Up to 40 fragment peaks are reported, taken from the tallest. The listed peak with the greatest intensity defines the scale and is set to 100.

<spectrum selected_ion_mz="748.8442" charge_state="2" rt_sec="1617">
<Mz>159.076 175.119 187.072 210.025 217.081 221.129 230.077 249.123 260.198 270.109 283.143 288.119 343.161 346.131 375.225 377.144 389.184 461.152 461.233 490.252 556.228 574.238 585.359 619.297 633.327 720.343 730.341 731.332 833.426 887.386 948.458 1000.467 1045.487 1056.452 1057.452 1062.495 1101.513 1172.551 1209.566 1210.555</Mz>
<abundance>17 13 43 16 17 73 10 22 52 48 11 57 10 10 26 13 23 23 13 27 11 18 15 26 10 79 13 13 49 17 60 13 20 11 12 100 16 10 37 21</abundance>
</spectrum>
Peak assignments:
260.20,y2 +IK
375.23,y3 +D
490.25,y4 +D
619.30,y5 +E
720.34,y6 +T
833.43,y7 +L
948.46,y8 +D
1062.50,y9 +N
1209.57,y10 +F
187.07,b2 +AD
288.12,b3 +T
270.11,b3-H2O
159.08,a2
217.08,int. DT
221.13,int. TF-CO
230.08,int. ND
249.12,int. TF
343.16,int. NDL
377.14,int. FND
461.15,int. TEDD
Peptide matches:
#1 ADTFNDLTEDDIK [confident, 99%]
Modified residues: none
Monoisotopic mass: 1495.6678 Da
Neutral mass: 1495.674 Da
Stretches of unproven order: A1-D2, I12-K13

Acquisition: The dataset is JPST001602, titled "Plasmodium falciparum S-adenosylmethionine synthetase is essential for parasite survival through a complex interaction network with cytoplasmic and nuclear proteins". Sample conditions: organism: Plasmodium falciparum; strain: NF54; extract: streptavidin pull-down of biotinylated proteins; method: nanoLC-MS/MS Orbitrap Exploris 480 DDA positive mode. Digestion: trypsin. MS/MS fragmentation: HCD.